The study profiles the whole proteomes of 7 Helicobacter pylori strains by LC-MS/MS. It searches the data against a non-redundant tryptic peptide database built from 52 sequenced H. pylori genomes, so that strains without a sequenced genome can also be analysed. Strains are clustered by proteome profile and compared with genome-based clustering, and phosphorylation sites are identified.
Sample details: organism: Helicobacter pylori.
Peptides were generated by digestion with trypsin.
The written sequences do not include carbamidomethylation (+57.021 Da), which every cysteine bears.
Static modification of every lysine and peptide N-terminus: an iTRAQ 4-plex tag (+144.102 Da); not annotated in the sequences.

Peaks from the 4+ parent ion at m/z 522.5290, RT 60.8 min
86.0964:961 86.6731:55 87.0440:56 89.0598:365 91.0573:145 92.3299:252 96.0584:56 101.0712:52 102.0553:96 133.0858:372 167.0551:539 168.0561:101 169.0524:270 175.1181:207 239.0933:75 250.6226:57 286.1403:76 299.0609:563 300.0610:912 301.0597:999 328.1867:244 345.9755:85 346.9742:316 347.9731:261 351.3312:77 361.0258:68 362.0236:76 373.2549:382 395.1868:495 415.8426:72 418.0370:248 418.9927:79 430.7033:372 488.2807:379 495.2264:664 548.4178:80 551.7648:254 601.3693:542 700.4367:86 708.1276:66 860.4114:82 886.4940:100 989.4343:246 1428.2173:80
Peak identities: {"y1": 175.1181, "y3": 373.2549, "y4": 488.2807, "y5": 601.3693, "y6": 700.4367, "y8": 886.4940, "b6++": 395.1868, "b7": 860.4114, "b7++": 430.7033, "b8": 989.4343, "b8++": 495.2264, "b9++": 551.7648, "internal VDA": 286.1403, "internal LVD": 328.1867, "imm. L/I": 86.0964, "imm. E": 102.0553}
Proposed peptides:
#1 GHYTEGAELVDAVLDVVR (firm, 99%)
Mods: only the fixed ones | Elemental formula: C89[13C]3H147N24[15N]O30 | Matched intensity: 45% | Cleavages seen: 10 of 17